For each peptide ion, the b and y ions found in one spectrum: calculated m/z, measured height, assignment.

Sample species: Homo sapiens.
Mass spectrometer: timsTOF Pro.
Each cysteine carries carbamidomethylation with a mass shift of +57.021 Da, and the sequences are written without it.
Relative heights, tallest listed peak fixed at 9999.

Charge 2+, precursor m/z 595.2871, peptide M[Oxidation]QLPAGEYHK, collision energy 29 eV
276.101 = 7738 b2
389.185 = 9389 b3
486.238 = 5131 b4
704.336 = 4870 y6
801.389 = 9999 y7
914.473 = 6957 y8

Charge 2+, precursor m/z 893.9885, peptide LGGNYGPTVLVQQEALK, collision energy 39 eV
260.197 = 5341 y2
342.177 = 616 b4
460.277 = 890 y4
505.241 = 9999 b5
562.262 = 9315 b6
588.335 = 7738 y5
716.394 = 6576 y6
760.362 = 6782 b8
815.462 = 8285 y7
859.431 = 4726 b9
928.546 = 4040 y8
972.515 = 7465 b10
1027.615 = 1506 y9
1225.715 = 2807 y11
1282.737 = 4108 y12

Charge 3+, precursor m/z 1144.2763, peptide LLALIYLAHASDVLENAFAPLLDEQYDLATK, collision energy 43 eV
319.198 = 6879 y3
411.297 = 4028 b4
524.381 = 2805 b5
547.309 = 3574 y5
687.444 = 2986 b6
703.364 = 4887 y12²⁺
710.372 = 2895 y6
738.883 = 5429 y13²⁺
747.440 = 7011 b14²⁺
800.528 = 2805 b7
811.961 = 4253 b15²⁺
812.417 = 4887 y14²⁺
838.430 = 2805 y7
847.935 = 3213 y15²⁺
868.983 = 5292 b16²⁺
904.501 = 4162 b17²⁺
967.473 = 2578 y8
969.478 = 9999 y17²⁺
978.035 = 2398 b18²⁺
1013.554 = 3755 b19²⁺
1082.500 = 2307 y9
1118.622 = 2942 b21²⁺
1175.164 = 2715 b22²⁺
1405.721 = 2534 y12
1476.758 = 453 y13

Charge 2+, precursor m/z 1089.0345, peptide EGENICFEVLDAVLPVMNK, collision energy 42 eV
430.157 = 2248 b4
543.241 = 9999 b5
588.317 = 5580 y5
701.401 = 1473 y6
800.470 = 7284 y7

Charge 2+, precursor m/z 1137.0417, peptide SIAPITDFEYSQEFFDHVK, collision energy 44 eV
272.160 = 9999 b3
482.297 = 5820 b5
1049.505 = 3359 y8
1136.537 = 4851 y9
1137.546 = 5449 b10